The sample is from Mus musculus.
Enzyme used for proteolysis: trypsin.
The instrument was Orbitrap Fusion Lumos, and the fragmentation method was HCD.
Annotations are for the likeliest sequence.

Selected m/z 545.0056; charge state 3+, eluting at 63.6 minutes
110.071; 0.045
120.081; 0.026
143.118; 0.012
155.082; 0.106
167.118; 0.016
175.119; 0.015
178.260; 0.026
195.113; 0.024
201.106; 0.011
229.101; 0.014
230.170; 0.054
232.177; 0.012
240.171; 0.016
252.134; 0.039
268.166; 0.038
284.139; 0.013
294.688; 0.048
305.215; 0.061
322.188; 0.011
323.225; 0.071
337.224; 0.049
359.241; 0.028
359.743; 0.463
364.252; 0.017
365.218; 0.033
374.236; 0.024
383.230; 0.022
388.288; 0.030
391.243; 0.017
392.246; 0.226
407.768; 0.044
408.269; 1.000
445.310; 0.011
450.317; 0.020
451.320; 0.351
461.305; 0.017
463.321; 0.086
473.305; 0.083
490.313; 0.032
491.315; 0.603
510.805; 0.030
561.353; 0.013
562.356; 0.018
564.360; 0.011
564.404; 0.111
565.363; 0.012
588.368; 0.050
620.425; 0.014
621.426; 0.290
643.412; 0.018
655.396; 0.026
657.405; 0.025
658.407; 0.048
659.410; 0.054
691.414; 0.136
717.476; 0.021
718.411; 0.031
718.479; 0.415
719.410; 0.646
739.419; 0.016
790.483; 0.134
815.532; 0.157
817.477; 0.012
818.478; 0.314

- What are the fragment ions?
  y1 = 451.32, y2 = 564.40, y3 = 621.43, y4 = 718.48, y4^2 = 359.74, y5 = 815.53, y5^2 = 408.27, b1 = 392.25, b2 = 491.32, b3 = 588.37, b4 = 719.41, b5 = 818.48, b2-H2O = 473.31, a1 = 364.25, a2 = 463.32, a4 = 691.41, a5 = 790.48, int PG = 155.08, int PP-CO = 167.12, int PP = 195.11, int PM-CO = 201.11, int PM = 229.10, int PPG = 252.13, int PGI = 268.17, int PPGI = 365.22, intact tag = 305.22

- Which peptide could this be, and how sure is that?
  1. [TMTpro]-SVPMVPPGIK[TMTpro]	99%

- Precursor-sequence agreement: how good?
  The m/z should be 545.0049 in theory, so the error is +1.2 ppm.

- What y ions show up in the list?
  y1, y2, y3, y4 and y5.

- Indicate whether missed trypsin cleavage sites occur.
  None were missed.

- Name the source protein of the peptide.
  Lumican (Lum, P51885), residues 60 to 69.